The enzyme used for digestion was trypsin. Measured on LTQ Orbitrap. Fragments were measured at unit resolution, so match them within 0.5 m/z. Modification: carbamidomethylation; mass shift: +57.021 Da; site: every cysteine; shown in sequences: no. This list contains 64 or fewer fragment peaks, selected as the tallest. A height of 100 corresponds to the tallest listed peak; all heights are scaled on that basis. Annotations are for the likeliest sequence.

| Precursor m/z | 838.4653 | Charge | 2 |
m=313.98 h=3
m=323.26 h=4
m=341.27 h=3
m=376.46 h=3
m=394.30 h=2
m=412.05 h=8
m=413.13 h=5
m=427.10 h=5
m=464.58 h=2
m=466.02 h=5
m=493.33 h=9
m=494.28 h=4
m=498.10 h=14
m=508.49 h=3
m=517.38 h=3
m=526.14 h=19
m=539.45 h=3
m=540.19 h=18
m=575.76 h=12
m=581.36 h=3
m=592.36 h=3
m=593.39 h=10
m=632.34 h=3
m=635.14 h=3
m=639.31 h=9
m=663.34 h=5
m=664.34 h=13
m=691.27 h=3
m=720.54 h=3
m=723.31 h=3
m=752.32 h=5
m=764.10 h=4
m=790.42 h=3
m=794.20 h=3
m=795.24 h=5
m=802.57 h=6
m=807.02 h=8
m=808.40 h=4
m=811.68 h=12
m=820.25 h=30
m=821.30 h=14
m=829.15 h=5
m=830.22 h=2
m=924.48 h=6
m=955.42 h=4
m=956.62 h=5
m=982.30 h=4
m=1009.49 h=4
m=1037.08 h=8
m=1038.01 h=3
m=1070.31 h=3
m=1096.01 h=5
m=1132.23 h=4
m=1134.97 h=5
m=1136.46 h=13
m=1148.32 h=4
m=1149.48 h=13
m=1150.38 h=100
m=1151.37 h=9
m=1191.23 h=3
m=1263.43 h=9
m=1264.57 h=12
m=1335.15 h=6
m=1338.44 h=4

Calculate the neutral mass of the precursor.
Multiplying (m/z − 1.00728) by 2 gives a neutral mass of 1674.916 Da.

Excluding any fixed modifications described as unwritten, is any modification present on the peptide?
Reportable modification: yes; a heavy SILAC label on R15.

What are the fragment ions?
412.05 (y3 +ACR(+6)) | 540.19 (y4 +Q) | 639.31 (y5 +V) | 752.32 (y6 +L) | 982.30 (y8 +TE) | 1150.38 (y10 +PA) | 575.76 (y10++) | 1263.43 (y11 +L) | 632.34 (y11++) | 526.14 (b5) | 795.24 (b8 +PAT) | 924.48 (b9 +E) | 1136.46 (b11 +LV) | 1264.57 (b12 +Q) | 498.10 (a5) | 1009.49 (a10) | 1151.37 (y10 13C)

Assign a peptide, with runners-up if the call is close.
{"VLAELPATELVQACR(+6)": "almost certain"}

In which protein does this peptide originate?
F-box only protein 2 (Fbxo2, Q80UW2), residues 62 to 76.

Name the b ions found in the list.
b5, b8, b9, b11 and b12.